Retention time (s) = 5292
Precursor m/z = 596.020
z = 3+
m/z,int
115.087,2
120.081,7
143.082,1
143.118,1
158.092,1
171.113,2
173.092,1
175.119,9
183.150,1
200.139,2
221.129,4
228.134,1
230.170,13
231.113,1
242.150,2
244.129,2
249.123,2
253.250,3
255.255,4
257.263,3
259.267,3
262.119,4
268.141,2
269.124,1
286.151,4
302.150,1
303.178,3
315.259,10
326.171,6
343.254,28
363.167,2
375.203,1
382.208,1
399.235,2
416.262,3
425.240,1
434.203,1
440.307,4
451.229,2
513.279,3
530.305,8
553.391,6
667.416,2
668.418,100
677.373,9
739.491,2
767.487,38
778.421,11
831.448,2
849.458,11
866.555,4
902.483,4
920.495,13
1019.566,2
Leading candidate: (tmt)-LPLDVVAATFNLQR (confidence 99%)
Modified residues: a TMT 6/10/11-plex tag on the N-terminus | Formula: C79[13C]4H137N20[15N]O22 | Calculated mass: 1785.0352 Da | Neutral mass: 1785.038 Da | Cleavage: one end was not made by the enzyme | Residues the ladder does not order: none
Peak assignments: int AA-CO at 115.09, Imm-F at 120.08, int AA at 143.08, int VA-CO at 143.12, y1-NH3+ at 158.09, int VA at 171.11, int AT at 173.09, y1+ at 175.12, int NL-CO at 200.14, int TF-CO at 221.13, int NL at 228.13, intact tag at 230.17, int TF-H2O at 231.11, int LQ at 242.15, int AAT at 244.13, int TF at 249.12, int FN at 262.12, y2-NH3+ at 286.15, y2+ at 303.18, a1+ at 315.26, int PLD at 326.17, b1+ at 343.25, int TFN at 363.17, int FNL at 375.20, y3-NH3+ at 399.24, y3+ at 416.26, int PLDV at 425.24, int ATFN at 434.20, b2+ at 440.31, y4-NH3+ at 513.28, y4+ at 530.31, b3+ at 553.39, b4+ at 668.42, y5+ at 677.37, a5+ at 739.49, b5+ at 767.49, y6+ at 778.42, y7-H2O+ at 831.45, y7+ at 849.46, b6+ at 866.56, y8-H2O+ at 902.48, y8+ at 920.50, y9+ at 1019.57

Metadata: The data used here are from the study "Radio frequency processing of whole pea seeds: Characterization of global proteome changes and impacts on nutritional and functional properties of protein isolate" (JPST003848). The biological source of the sample is Lathyrus oleraceus subsp. oleraceus. Experimental condition: material: seed protein isolate. Protease: trypsin. Spectra were acquired on Q Exactive.